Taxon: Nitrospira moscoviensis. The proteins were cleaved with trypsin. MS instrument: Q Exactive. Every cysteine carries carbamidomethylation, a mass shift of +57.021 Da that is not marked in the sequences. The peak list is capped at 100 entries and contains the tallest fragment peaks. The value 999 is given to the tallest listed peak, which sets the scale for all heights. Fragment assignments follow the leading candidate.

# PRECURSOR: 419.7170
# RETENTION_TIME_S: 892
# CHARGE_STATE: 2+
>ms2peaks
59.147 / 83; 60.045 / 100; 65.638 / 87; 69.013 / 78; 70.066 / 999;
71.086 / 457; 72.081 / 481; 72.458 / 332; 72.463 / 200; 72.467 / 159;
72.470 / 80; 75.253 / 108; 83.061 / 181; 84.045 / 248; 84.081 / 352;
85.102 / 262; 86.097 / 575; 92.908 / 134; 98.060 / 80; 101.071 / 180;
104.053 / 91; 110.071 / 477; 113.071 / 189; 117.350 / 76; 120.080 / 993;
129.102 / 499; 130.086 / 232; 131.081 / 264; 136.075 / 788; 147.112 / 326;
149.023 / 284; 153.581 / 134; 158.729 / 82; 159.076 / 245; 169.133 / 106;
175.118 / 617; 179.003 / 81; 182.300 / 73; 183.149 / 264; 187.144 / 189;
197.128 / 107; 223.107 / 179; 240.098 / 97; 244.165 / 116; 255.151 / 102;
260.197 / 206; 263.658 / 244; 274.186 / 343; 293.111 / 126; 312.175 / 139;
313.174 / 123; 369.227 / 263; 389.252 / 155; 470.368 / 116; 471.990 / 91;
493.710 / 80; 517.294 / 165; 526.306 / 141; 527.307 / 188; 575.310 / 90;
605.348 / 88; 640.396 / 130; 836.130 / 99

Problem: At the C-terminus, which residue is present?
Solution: The residue is lysine (K).

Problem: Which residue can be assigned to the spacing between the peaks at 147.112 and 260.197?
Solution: Observed difference: 113.085. Matching residue: leucine or isoleucine (L/I). Residue mass: 113.084.

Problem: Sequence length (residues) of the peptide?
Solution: Length: 7 residues.

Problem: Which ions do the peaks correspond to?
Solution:
60.045  imm. S
84.045  imm. E-H2O
84.081  imm. K-NH3
86.097  imm. L/I
101.071  imm. Q
129.102  y1-H2O
130.086  y1-NH3
131.081  a2
136.075  imm. Y
147.112  y1
159.076  b2
260.197  y2
517.294  y4

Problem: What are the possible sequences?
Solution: ASYEQIK
Conf.: highly likely